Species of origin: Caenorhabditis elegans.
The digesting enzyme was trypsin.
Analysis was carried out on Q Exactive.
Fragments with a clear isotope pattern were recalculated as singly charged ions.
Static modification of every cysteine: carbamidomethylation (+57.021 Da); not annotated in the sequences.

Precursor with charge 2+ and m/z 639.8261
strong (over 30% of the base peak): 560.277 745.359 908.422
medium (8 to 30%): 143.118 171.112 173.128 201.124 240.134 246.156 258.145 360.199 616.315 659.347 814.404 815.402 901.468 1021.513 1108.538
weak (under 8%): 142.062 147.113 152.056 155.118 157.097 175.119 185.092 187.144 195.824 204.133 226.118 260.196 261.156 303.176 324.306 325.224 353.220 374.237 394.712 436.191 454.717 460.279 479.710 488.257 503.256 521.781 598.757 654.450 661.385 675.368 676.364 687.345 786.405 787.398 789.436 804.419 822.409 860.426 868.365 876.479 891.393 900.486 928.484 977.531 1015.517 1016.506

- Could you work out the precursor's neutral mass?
  First m/z − 1.00728, then × 2: 1277.638 Da.

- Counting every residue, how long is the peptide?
  12 residues.

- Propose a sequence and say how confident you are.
  GISIYEQQGGAR (prob. 99%)

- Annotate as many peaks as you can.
  908.422  y(8)
745.359  y(7)
143.118  a(2)
173.128  IS-CO internal
1108.538  y(10)
258.145  b(3)
171.112  b(2)
1021.513  y(9)
616.315  y(6)
240.134  b(3)-H2O
201.124  IS internal
246.156  y(2)
360.199  y(4)
488.257  y(5)
353.220  b(4)-H2O
175.119  y(1)
303.176  y(3)
454.717  y(8) 2+
891.393  y(8)-NH3

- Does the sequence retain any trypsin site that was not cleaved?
  It has none.

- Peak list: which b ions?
  b2 and b3.

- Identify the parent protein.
  FERM domain (Protein4.1-ezrin-radixin-moesin) family (frm-5.1, A0A8S4QC08), residues 925 to 936.